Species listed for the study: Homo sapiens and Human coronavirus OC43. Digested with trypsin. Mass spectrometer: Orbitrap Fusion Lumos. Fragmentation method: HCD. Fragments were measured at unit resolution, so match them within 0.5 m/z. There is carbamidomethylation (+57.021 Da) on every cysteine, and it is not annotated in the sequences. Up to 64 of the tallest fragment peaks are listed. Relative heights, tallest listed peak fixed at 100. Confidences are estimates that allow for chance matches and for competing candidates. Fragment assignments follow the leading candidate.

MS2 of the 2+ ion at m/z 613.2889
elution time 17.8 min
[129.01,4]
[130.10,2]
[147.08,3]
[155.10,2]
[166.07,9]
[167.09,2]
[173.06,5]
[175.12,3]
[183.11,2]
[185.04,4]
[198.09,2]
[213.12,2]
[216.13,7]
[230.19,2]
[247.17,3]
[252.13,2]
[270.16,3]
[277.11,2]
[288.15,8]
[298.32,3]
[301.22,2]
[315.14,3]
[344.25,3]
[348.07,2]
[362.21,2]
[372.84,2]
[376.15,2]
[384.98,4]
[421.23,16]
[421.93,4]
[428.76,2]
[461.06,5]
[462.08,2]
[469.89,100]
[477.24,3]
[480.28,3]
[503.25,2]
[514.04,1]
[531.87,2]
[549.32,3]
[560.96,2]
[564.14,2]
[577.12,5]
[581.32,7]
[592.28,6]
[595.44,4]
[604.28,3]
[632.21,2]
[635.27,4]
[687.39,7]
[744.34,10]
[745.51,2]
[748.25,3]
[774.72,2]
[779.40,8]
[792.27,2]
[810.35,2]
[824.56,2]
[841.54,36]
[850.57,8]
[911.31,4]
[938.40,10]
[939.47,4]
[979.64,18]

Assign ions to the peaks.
{"147.08": "y1+ +K", "362.21": "y3+ +NT", "477.24": "y4+ +D", "687.39": "y6+ +PI", "744.34": "y7+ +G", "841.54": "y8+ +P", "421.23": "y8++", "938.40": "y9+ +P", "469.89": "y9++", "173.06": "b2+ +DG", "288.15": "b3+ +D", "384.98": "b4+ +P", "270.16": "b3-H2O+", "604.28": "p-H2O++", "745.51": "y7+ M+1", "939.47": "y9+ M+1"}

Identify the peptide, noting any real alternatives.
1. DGDPPGPIDNTK 0.99